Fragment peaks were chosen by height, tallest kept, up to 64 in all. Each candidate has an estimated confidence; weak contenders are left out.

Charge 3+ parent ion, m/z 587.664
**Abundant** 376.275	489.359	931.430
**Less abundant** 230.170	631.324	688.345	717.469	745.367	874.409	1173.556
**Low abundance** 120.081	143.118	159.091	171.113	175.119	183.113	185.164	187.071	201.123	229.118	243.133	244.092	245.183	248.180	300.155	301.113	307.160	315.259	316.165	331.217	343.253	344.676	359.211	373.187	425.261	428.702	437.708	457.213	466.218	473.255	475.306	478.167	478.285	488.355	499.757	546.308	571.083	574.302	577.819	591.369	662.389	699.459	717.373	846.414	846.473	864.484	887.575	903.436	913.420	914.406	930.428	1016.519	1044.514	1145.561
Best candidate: (+229.16)-ENTGGGEGIEVLK(+229.16)
Posterior probability: 0.99
Close rivals: none in contention
Bonds covered: 12 of 12 | Source protein: Vibrator, isoform B (vib, A0A0B4KGG5) | Protein's organism: Drosophila melanogaster | Precursor neutral mass: 1759.970 Da
Matched peaks: 143.118 = int. GI-CO, 171.113 = int. GI, 187.071 = int. GE, 201.123 = int. EV-CO, 229.118 = int. EV, 230.170 = intact tag, 243.133 = int. IE, 244.092 = int. GGE, 245.183 = y2 2+, 300.155 = int. EGI, 301.113 = int. GGGE, 331.217 = a1, 359.211 = b1, 376.275 = y1, 473.255 = b2, 489.359 = y2, 546.308 = a3, 574.302 = b3, 631.324 = b4, 688.345 = b5, 699.459 = y4-H2O, 717.373 = a6, 717.469 = y4, 745.367 = b6, 846.414 = a7, 874.409 = b7, 887.575 = y6, 903.436 = a8, 913.420 = b8-H2O, 914.406 = b8-NH3, 931.430 = b8, 1016.519 = a9, 1044.514 = b9, 1145.561 = a10, 1173.556 = b10

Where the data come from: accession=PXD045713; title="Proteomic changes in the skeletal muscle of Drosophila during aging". The origin of the sample is Drosophila melanogaster. Conditions of this sample: run type: fraction series; strain: w1118; material: thorax (skeletal muscle), male; mixed conditions: age 1 week and 8 weeks; fraction: 3. The digest was prepared with trypsin. Instrument: Orbitrap Fusion, HCD.